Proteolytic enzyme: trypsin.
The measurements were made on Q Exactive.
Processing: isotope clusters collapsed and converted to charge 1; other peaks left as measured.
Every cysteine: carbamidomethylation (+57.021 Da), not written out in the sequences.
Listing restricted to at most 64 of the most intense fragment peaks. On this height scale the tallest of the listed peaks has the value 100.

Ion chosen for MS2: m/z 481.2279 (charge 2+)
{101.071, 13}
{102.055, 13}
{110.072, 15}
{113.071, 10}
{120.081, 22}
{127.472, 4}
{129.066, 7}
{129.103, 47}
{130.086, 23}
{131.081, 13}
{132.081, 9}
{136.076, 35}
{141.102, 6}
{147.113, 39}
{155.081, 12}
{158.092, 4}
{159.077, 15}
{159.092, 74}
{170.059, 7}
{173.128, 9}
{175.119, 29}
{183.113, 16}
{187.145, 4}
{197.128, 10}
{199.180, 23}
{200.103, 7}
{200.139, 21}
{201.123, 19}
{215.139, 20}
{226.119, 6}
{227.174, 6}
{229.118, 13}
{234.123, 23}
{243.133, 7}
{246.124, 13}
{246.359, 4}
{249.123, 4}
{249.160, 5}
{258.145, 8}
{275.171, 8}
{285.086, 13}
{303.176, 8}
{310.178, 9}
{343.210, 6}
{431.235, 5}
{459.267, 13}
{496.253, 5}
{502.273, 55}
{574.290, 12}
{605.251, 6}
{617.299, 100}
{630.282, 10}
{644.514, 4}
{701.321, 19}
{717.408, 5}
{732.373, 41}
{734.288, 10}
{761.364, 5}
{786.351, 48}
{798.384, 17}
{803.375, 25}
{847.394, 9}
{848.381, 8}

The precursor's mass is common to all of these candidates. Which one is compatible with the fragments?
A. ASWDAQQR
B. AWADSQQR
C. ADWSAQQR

ASWDAQQR, option A.

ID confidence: 99%
Assigned peaks: {"101.071": "immonium Q", "131.081": "a2", "158.092": "y1-NH3", "159.077": "b2", "159.092": "immonium W", "175.119": "y1", "303.176": "y2", "431.235": "y3", "502.273": "y4", "617.299": "y5", "786.351": "y6-NH3", "803.375": "y6"}